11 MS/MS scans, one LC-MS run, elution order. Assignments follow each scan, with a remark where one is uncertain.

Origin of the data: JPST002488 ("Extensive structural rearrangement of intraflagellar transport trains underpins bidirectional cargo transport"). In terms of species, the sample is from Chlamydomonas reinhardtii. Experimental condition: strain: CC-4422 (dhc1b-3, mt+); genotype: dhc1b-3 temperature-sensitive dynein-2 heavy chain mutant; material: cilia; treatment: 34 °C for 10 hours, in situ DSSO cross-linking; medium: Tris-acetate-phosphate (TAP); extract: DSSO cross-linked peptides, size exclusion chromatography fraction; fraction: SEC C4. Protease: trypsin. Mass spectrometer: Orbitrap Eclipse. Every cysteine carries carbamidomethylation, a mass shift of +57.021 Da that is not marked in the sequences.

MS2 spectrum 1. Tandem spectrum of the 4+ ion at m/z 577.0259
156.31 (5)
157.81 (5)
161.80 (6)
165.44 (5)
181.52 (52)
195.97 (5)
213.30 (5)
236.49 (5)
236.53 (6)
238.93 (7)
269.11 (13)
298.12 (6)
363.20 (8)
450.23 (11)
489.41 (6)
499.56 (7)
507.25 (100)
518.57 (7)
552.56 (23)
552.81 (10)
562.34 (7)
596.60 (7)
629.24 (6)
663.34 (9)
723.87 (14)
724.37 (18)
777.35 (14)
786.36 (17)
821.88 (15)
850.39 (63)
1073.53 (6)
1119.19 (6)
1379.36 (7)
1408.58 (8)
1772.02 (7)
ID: HMSSSSELTDRPVSGAGVGSSTR, 90%
Monoisotopic mass: 2304.0764 Da | Error: -0.8 ppm | Cleavages seen: 8 of 22 | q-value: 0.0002 | Protein: Uncharacterized protein (CHLRE_02g147350v5, A0A2K3E3M4) | Protein positions: 815-837
Annotation: 507.25: y5; 850.39: b17²⁺; 724.37: y15²⁺+i; 786.36: b15²⁺; 821.88: b16²⁺; 723.87: y15²⁺; 777.35: b15-H2O²⁺; 269.11: b2; 450.23: y4; 663.34: y7; 363.20: y3

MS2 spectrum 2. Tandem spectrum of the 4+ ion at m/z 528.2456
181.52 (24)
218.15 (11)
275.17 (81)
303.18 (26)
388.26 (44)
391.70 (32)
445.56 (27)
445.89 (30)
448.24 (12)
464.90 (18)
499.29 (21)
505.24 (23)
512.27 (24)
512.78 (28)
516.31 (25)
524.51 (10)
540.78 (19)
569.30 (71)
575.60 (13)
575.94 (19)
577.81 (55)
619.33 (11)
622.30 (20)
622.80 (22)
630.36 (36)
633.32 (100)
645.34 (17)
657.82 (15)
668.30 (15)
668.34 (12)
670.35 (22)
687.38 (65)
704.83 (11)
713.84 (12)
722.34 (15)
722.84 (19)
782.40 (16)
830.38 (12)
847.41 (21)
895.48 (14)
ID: HGSAALLPHDADGAEYSDQR, 60%
Annotation: 303.18: y2; 505.24: y4; 668.30: y5
Likely co-fragmented peptide: M(+15.99)REIVHIQGGQCGNQIGAK, 4+, precursor 528.77. Ions: 218.15: y2; 275.17: y3; 388.26: y4; 516.31: y5; 630.36: y6; 645.34: b5; 687.38: y7; 782.40: b6; 847.41: y8; 895.48: b7

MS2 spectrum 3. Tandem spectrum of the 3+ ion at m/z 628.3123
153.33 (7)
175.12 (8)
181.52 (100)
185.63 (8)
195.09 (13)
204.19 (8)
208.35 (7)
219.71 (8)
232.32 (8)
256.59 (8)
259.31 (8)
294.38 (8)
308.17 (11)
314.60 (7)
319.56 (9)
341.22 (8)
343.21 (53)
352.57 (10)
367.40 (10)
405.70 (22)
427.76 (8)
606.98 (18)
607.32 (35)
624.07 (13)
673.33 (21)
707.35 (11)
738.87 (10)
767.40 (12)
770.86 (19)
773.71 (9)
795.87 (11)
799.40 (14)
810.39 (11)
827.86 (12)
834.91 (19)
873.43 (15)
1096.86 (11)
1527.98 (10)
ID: HGLYTLM(+15.99)AAVHGSADPAR, 90%
Monoisotopic mass: 1881.9156 Da | Error: -0.3 ppm | Cleavages seen: 7 of 17 | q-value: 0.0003 | Protein: Uncharacterized protein (CHLRE_11g475600v5, A0A2K3D8B9) | Protein positions: 2302-2319
Annotation: 343.21: y3; 607.32: prec-CH4SO³⁺+i; 405.70: y8²⁺; 673.33: y7; 770.86: b15²⁺; 606.98: prec-CH4SO³⁺; 873.43: y17²⁺; 195.09: b2; 810.39: y8; 308.17: b3; 175.12: y1

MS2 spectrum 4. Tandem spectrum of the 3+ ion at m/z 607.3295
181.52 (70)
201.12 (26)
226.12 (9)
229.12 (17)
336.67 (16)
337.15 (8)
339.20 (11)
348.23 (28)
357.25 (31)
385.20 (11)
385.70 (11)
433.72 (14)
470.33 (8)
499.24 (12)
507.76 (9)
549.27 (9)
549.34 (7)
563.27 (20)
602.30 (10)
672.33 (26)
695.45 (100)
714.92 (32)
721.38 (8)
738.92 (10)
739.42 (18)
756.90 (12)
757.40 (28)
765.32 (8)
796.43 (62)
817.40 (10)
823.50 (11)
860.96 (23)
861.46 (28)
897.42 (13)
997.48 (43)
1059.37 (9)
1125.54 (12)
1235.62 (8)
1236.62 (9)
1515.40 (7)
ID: VEDTRAPPMQPQLPLK, 99%
Monoisotopic mass: 1818.9662 Da | Error: +0.3 ppm | Cleavages seen: 10 of 15 | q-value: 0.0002 | Protein: Phosphodiesterase (CHLRE_13g603000v5, A0A2K3D180) | Protein positions: 457-472
Annotation: 695.45: y6; 796.43: y14²⁺; 997.48: b9; 357.25: y3; 861.46: y15²⁺+i; 348.23: y6²⁺; 672.33: b6; 201.12: a2; 860.96: y15²⁺; 563.27: b10²⁺; 229.12: b2; 336.67: b6²⁺; 433.72: b8²⁺; 1125.54: b10; 499.24: b9²⁺; 823.50: y7; 385.20: b7²⁺; 339.20: internal PQL; 738.92: y13²⁺; 226.12: internal QP; 470.33: y4; 549.34: internal PQLPL

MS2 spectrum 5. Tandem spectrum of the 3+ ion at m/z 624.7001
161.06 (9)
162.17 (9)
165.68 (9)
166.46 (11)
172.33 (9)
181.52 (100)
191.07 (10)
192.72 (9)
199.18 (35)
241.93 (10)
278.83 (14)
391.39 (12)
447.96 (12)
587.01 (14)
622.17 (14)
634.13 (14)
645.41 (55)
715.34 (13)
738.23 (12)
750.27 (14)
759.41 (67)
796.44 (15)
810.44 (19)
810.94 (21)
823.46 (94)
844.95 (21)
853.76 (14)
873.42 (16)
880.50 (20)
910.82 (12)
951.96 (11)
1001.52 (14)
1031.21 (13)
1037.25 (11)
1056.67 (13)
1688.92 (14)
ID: IIKYRPNVQDPLLFR, 60%
Annotation: 823.46: y13²⁺; 759.41: y12²⁺; 645.41: y5; 199.18: a2; 587.01: y14³⁺

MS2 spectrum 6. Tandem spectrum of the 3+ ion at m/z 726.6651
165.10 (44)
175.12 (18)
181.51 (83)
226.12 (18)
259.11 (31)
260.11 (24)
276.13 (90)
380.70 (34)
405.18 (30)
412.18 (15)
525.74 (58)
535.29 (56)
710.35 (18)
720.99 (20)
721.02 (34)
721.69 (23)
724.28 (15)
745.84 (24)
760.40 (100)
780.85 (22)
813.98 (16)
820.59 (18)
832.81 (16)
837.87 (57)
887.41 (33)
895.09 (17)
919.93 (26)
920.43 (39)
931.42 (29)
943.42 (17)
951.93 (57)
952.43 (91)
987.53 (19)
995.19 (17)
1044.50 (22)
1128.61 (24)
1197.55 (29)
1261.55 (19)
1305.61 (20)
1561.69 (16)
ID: FQEVNAEVEDM(+15.99)YKEFQR, 90%
Monoisotopic mass: 2176.9735 Da | Error: -0.0 ppm | Cleavages seen: 6 of 16 | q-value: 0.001
Annotation: 952.43: y15²⁺+i; 276.13: b2; 951.93: y15²⁺; 837.87: y13²⁺; 920.43: y15-CH4SO²⁺+i; 887.41: y14²⁺; 259.11: b2-NH3; 405.18: b3; 1197.55: y9-CH4SO; 919.93: y15-CH4SO²⁺; 780.85: y12²⁺; 720.99: prec-NH3³⁺; 1261.55: y9; 175.12: y1; 943.42: y15-NH3²⁺

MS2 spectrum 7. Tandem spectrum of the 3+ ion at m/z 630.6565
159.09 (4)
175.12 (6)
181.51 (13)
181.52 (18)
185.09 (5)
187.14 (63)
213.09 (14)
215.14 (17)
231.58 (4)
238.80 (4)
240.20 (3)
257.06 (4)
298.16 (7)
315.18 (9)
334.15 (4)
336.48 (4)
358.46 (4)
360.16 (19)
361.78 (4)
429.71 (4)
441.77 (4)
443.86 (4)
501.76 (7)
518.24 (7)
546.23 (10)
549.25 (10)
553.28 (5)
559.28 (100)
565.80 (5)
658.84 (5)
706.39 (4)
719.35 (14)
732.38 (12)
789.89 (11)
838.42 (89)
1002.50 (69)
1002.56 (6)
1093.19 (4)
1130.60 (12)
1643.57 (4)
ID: TIPDFWKPSVGLMNER, 99%
Monoisotopic mass: 1888.9506 Da | Error: -1.5 ppm | Cleavages seen: 9 of 15 | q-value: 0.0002 | Protein: AAA+ ATPase domain-containing protein (CHLRE_16g685450v5, A0A2K3CUR8) | Protein positions: 2903-2918
Annotation: 559.28: y14³⁺; 838.42: y14²⁺; 1002.50: y9; 187.14: a2; 360.16: internal PDF; 215.14: b2; 213.09: internal PD; 719.35: y6; 732.38: y12²⁺; 1130.60: y10; 789.89: y13²⁺; 546.23: internal PDFW; 549.25: y4; 315.18: internal WK; 501.76: y9²⁺; 175.12: y1; 185.09: internal PS; 658.84: y11²⁺; 565.80: y10²⁺; 334.15: internal FW; 159.09: imm W

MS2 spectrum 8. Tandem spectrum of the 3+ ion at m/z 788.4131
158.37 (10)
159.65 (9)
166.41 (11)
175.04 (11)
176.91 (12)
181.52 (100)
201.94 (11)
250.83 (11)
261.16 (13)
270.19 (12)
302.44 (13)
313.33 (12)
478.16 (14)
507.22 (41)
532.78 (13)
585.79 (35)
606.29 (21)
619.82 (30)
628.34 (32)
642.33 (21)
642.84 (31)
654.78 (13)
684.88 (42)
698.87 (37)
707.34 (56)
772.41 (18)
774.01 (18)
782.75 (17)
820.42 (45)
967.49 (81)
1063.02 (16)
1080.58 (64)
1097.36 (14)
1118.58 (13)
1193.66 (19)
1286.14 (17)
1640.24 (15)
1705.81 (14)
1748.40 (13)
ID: IRLDKDDENALLFLTVCAEK, 90%
Monoisotopic mass: 2362.2202 Da | Error: -1.2 ppm | Cleavages seen: 8 of 19 | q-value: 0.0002 | Protein: Dynein 16 kDa light chain, flagellar outer arm (Q39592) | Protein positions: 50-69
Annotation: 967.49: y8; 1080.58: y9; 707.34: y6; 820.42: y7; 507.22: y4; 698.87: b12²⁺; 585.79: b10²⁺; 642.84: b11²⁺+i; 642.33: b11²⁺; 606.29: y5; 1193.66: y10; 772.41: b13²⁺; 261.16: internal LF; 270.19: b2

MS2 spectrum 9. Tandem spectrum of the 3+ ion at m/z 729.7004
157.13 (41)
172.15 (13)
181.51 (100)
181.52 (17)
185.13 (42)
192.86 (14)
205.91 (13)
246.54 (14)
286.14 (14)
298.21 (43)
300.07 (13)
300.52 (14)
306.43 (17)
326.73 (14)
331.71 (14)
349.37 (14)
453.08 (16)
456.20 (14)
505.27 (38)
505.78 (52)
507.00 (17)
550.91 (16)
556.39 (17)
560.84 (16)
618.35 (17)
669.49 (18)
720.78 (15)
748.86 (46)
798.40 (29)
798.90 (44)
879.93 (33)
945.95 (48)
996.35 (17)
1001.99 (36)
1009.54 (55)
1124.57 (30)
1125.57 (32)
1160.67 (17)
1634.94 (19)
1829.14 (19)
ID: ALLMYVDAWDPSEHALLSR, 90%
Monoisotopic mass: 2186.0830 Da | Error: -1.7 ppm | Cleavages seen: 7 of 18 | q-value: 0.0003 | Protein: EF-hand domain-containing protein (CHLRE_07g358001v5, A0A2K3DLT4) | Protein positions: 493-511
Annotation: 1009.54: y9; 748.86: y13²⁺; 798.90: y14²⁺+i; 298.21: b3; 185.13: b2; 157.13: a2; 505.27: y9²⁺; 1001.99: y17²⁺; 879.93: y15²⁺; 1125.57: y10+i; 1124.57: y10; 798.40: y14²⁺; 286.14: internal VDA

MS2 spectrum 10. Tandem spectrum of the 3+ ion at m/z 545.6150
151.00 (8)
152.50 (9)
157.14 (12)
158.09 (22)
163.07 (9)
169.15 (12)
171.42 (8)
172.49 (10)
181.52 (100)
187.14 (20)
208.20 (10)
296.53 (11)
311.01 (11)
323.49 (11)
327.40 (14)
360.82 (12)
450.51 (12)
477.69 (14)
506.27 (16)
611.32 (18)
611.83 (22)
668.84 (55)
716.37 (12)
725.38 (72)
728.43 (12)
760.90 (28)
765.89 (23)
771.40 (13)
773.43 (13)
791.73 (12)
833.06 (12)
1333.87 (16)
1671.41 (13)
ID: NALDMLRDLSPFSR, 90%
Monoisotopic mass: 1633.8246 Da | Error: -0.9 ppm | Cleavages seen: 5 of 13 | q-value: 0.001 | Protein: EF-hand domain-containing protein (CHLRE_14g618750v5, A0A2K3CXT1) | Protein positions: 151-164
Annotation: 725.38: y12²⁺; 668.84: y11²⁺; 760.90: y13²⁺; 611.83: y10²⁺+i; 158.09: a2; 611.32: y10²⁺; 506.27: y4; 716.37: y12-H2O²⁺

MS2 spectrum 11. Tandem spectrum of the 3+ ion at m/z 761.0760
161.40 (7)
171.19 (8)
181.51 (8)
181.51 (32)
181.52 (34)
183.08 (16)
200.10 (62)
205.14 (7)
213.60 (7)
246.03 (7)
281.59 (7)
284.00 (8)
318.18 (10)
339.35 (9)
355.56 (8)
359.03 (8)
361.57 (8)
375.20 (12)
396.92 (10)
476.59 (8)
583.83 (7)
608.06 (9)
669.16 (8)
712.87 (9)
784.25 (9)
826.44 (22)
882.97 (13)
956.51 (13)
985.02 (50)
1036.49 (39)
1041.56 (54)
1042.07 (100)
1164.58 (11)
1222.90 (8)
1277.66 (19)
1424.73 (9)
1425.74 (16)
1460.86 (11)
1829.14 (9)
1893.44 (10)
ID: AQLGFINIFLKPTLNCFER, 99%
Monoisotopic mass: 2280.2089 Da | Error: -1.2 ppm | Cleavages seen: 9 of 18 | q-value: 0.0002 | Protein: Phosphodiesterase (CHLRE_13g603000v5, A0A2K3D180) | Protein positions: 375-393
Annotation: 1042.07: y17²⁺+i; 200.10: b2; 1041.56: y17²⁺; 985.02: y16²⁺; 1036.49: y8; 826.44: y13²⁺; 1277.66: y10; 183.08: b2-NH3; 956.51: y15²⁺; 882.97: y14²⁺; 375.20: internal FIN; 1164.58: y9; 318.18: internal LGF; 1424.73: y11; 712.87: y11²⁺